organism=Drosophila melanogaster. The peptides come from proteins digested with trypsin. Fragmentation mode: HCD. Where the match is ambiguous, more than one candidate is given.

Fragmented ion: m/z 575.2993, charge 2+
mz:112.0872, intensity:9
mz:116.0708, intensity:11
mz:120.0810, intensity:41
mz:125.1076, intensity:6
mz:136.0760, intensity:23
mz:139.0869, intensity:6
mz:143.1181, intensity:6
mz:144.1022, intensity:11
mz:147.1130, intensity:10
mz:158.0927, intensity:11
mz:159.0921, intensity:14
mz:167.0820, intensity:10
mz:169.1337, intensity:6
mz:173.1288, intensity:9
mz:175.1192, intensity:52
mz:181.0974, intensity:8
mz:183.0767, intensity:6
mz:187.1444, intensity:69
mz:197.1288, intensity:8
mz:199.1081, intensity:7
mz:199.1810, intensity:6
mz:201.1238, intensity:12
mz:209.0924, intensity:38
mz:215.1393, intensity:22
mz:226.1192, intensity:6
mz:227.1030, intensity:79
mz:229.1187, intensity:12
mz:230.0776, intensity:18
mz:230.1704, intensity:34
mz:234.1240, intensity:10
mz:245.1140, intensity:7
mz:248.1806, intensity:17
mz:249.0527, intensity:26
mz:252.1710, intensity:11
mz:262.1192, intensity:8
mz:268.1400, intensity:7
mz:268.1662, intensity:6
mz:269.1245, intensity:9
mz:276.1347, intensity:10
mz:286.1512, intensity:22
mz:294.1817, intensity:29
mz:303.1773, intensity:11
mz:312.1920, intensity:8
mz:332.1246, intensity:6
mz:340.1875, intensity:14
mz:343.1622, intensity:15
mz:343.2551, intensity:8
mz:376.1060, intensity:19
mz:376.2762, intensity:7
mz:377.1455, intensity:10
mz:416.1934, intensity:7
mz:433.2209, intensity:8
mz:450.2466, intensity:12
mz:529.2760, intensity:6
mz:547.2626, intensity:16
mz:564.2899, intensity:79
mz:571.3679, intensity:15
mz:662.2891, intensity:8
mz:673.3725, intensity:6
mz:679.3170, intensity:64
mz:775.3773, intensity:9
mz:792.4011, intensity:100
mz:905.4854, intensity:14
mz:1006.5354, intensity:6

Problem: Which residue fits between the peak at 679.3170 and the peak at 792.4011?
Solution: The spacing of 113.0841 matches leucine or isoleucine (L/I), whose residue mass is 113.0841.

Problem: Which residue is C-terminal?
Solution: Residue: arginine (R).

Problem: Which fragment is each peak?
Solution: 792.4011 y6, 564.2899 y4, 227.1030 b2-H2O, 187.1444 TI-CO internal, 679.3170 y5, 175.1192 y1, 120.0810 imm F, 286.1512 y2-NH3, 215.1393 TI internal, 230.0776 DN internal, 547.2626 y4-NH3, 343.1622 LDN internal, 905.4854 y7, 340.1875 b3-H2O, 450.2466 y3, 201.1238 LD-CO internal, 229.1187 LD internal, 116.0708 a1, 158.0927 y1-NH3, 303.1773 y2, 234.1240 NF-CO internal, 276.1347 FQ internal, 377.1455 DNF internal, 775.3773 y6-NH3, 112.0872 imm R-NH3, 197.1288 TI-H2O internal, 262.1192 NF internal, 662.2891 y5-NH3, 433.2209 y3-NH3, 245.1140 b2, 1006.5354 y8

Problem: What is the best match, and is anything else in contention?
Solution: [Acetyl]-TTILDNFQR
Certainty: 0.99

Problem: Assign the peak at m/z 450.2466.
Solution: m/z 450.2466 is y3: the last 3 residues (FQR), charge 1+.

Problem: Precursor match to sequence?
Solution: From the calculated m/z, 575.2986, an error of +1.3 ppm follows.

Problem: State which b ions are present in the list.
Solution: b2.